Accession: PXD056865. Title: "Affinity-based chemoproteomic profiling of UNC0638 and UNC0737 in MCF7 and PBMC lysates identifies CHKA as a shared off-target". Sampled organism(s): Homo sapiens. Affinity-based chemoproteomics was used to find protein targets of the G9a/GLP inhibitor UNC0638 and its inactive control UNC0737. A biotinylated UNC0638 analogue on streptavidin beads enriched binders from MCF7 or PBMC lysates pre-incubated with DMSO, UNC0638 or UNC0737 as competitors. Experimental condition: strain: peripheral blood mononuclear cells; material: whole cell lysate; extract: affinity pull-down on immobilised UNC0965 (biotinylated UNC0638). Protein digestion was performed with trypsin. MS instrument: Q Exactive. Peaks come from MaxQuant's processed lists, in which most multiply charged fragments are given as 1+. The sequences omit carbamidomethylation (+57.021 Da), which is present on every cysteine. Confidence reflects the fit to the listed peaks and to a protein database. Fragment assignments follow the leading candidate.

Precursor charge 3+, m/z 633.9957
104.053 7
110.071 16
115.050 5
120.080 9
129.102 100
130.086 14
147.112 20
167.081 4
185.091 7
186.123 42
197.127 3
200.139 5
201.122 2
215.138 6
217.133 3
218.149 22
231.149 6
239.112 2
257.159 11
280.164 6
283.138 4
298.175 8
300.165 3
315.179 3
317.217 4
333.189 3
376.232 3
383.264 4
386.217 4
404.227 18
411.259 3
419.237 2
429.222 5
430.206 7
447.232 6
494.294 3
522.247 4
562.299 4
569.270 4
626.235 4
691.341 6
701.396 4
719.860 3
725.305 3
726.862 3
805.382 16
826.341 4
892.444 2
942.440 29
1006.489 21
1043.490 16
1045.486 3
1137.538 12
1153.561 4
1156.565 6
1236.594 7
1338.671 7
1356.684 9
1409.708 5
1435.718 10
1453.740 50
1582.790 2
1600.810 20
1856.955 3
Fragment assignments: 147.112 = y(1) +K, 218.149 = y(2) +A, 317.217 = y(3) +V, 562.299 = y(5) +NM, 691.341 = y(6) +E, 805.382 = y(7) +N, 942.440 = y(8) +H, 1043.490 = y(9) +T, 522.247 = y(9)^2, 1156.565 = y(10) +L, 1356.684 = y(12) +SL, 1453.740 = y(13) +P, 1600.810 = y(14) +F, 115.050 = b(1) +(carb)-A, 300.165 = b(3) +GK, 447.232 = b(4) +F, 1338.671 = b(12), 726.862 = b(13)^2 +N, 129.102 = y(1)-H2O, 130.086 = y(1)-NH3, 200.139 = y(2)-H2O, 201.122 = y(2)-NH3, 1582.790 = y(14)-H2O, 283.138 = b(3)-NH3, 429.222 = b(4)-H2O, 430.206 = b(4)-NH3, 419.237 = a(4), 167.081 = int. PS-H2O, 185.091 = int. PS, 186.123 = int. GK, 197.127 = int. LT-H2O, 215.138 = int. LT, 239.112 = int. TH, 280.164 = int. PSL-H2O, 298.175 = int. PSL, 333.189 = int. GKF, 411.259 = int. PSLL, 104.053 = M immonium, 110.071 = H immonium, 120.080 = F immonium
Candidates, best first:
1. (carb)-AGKFPSLLTHNENMVAK, probability 0.90
Mods: carbamylation on the N-terminus; Calculated mass: 1898.9673 Da; Precursor error: -1.0 ppm; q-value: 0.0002; From protein: Large ribosomal subunit protein uL1 (RPL10A, P62906); Taxon: Homo sapiens; Neutral mass: 1898.965 Da